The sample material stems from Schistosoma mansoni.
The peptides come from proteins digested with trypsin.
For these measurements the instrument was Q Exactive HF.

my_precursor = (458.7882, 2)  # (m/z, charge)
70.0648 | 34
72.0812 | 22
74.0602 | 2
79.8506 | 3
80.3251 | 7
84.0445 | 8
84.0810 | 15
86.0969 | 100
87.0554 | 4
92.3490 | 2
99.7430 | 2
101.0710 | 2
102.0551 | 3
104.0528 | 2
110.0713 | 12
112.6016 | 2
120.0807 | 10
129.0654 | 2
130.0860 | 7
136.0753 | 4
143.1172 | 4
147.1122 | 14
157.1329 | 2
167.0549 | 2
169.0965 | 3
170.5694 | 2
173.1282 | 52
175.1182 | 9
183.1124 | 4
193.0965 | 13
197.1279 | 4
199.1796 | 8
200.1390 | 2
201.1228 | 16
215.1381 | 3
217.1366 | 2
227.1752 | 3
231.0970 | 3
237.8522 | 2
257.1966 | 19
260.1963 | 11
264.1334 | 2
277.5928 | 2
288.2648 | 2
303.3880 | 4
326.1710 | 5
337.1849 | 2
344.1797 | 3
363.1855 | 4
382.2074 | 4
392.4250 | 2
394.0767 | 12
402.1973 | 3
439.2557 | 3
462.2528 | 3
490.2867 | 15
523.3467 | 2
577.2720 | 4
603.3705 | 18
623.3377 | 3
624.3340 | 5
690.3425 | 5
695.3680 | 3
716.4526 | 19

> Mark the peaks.
  74.0602 imm(T)
  84.0445 imm(E-H2O)
  84.0810 imm(K-NH3)
  86.0969 imm(L/I)
  102.0551 imm(E)
  130.0860 y1-NH3
  147.1122 y1
  173.1282 a2
  183.1124 b2-H2O
  197.1279 internal LT-H2O
  199.1796 internal LI-CO
  201.1228 b2
  215.1381 internal LT
  227.1752 internal LI
  231.0970 internal TE
  260.1963 y2
  326.1710 internal LTE-H2O
  344.1797 internal LTE
  490.2867 y4
  603.3705 y5
  716.4526 y6

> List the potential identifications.
SLILTELK
Conf.: 99%

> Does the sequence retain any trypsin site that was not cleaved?
None were missed.

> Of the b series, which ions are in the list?
b2.

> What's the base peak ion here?
The m/z 86.0969 peak is imm(L/I), meaning the immonium ion of leucine or isoleucine.

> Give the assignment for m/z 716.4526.
That's y6 at m/z 716.4526, in other words the last 6 residues (ILTELK), charge 1+.